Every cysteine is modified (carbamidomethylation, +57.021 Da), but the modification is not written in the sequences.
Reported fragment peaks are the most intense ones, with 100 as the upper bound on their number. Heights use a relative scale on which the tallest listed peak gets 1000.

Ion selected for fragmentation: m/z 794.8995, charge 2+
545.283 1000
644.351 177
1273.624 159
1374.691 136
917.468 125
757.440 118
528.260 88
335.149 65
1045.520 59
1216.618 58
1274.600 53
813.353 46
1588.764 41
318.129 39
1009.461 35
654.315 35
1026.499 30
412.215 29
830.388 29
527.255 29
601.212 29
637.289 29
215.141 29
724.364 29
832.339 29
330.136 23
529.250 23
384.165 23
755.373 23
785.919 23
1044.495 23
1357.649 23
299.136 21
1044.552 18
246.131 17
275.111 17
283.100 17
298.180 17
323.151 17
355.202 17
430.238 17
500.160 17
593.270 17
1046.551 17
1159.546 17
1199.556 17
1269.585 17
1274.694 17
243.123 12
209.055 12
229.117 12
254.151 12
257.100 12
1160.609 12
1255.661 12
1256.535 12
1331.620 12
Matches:
1) TLTGGNQCIVPICR [99%]
PTMs: only the fixed ones
Molecular formula: C65H113N21O21S2
Error: -1.1 ppm
Matched intensity: 68%
Order not shown by the fragments: T1-L2, G4-N6, P11-I12, C13-R14
Assignments: {"y(2) +CR": 335.15, "y(4) +PI": 545.28, "y(5) +V": 644.35, "y(6) +I": 757.44, "y(7) +C": 917.47, "y(8) +Q": 1045.52, "y(11) +GGN": 1273.62, "b(2) +TL": 215.14, "b(10)": 1044.50, "y(2)-NH3": 318.13, "y(4)-NH3": 528.26, "y(10)-NH3": 1199.56, "y(12)-NH3": 1357.65, "b(3)-H2O": 298.18, "b(4)-H2O": 355.20, "b(5)-H2O": 412.22, "b(6)-NH3": 527.26, "b(7)-H2O": 654.32, "b(10)-H2O": 1026.50}

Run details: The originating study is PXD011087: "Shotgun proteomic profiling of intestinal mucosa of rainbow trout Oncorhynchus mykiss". Biological source: Oncorhynchus mykiss. The sample: material: posterior intestinal mucosa; treatment: mock exposure (sterile tryptic soya broth); time: 3 days post exposure; extract: FASP tryptic digest. The peptides result from digestion with trypsin. Spectrometer: TripleTOF 5600.